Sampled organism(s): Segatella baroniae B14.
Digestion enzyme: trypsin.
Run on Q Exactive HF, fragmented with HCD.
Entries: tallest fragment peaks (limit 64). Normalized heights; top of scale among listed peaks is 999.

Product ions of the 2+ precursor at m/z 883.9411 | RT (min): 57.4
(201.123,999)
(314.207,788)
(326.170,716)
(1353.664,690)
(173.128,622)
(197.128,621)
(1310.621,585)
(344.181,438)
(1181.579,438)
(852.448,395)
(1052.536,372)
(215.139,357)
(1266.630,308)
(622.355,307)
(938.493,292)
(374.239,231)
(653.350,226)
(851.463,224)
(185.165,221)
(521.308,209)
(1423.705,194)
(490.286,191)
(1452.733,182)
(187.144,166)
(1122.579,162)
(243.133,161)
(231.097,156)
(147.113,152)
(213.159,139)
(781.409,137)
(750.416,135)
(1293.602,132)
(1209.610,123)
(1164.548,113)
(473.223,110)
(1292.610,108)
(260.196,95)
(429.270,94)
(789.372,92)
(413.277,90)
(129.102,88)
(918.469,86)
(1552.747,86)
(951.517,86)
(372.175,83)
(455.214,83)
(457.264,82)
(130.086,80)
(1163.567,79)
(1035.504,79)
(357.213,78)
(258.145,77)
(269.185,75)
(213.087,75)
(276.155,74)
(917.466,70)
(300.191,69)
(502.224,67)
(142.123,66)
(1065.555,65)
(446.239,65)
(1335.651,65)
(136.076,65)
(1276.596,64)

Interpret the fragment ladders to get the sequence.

Since the precursor at m/z 883.9411 has charge 2+, its neutral mass is 1765.868 Da.

Here is the y series, read from the C-terminus and starting from water plus a proton (19.018):
y1 147.113: +128.095 = K
y2 260.196: +113.083 = L/I
y3 374.239: +114.043 = N
y4 521.308: +147.069 = F
y5 622.355: +101.047 = T
y6 750.416: +128.061 = Q
y7 851.463: +101.047 = T
y8 938.493: +87.030 = S
y9 1052.536: +114.043 = N
y10 1181.579: +129.043 = E
y11 1310.621: +129.042 = E
y12 1423.705: +113.084 = L/I
y13 1552.747: +129.042 = E
Subtract the last y ion from the whole peptide (MH+): 214.13 = perhaps L/I + T (order unknown)

Reading from the N-terminal end, the b series starts at a proton (1.007):
b2 215.139: +214.132 = perhaps L/I + T (order unknown)
b3 344.181: +129.042 = E
b4 457.264: +113.083 = L/I

These steps get as far as [214.132]ELEENSTQTFNLK, leaving the gaps open. Leu and Ile weigh the same, so both are written L.

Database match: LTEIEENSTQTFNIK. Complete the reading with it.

LT accounts for the 214.132 gap (calc. 214.132).
Its calculated mass is 1765.873 Da, and the precursor gives 1765.868.

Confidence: 99%
Assigned peaks:
y1	147.113
y2	260.196
y3	374.239
y4	521.308
y5	622.355
y6	750.416
y7	851.463
y8	938.493
y9	1052.536
y10	1181.579
y11	1310.621
y12	1423.705
y13	1552.747
b2	215.139
b3	344.181
b4	457.264
y1-H2O	129.102
y1-NH3	130.086
y3-NH3	357.213
y9-NH3	1035.504
y10-H2O	1163.567
y10-NH3	1164.548
y11-H2O	1292.610
y11-NH3	1293.602
b2-H2O	197.128
b3-H2O	326.170
a2	187.144
a4	429.270
internal TE-H2O	213.087
internal TE	231.097
internal EI	243.133
internal EIE	372.175
internal TEIE	473.223
Likely co-fragmented peptide: TVLVSGSGNVAQYTIEK/2 at m/z 883.47, with b2 201.123, y2 276.155, b3 314.207, b4 413.277, y4 490.286, y5 653.350, y6 781.409, y7 852.448, y8 951.517, y9 1065.555, y10 1122.579, y11 1209.610, y12 1266.630, y13 1353.664, y14 1452.733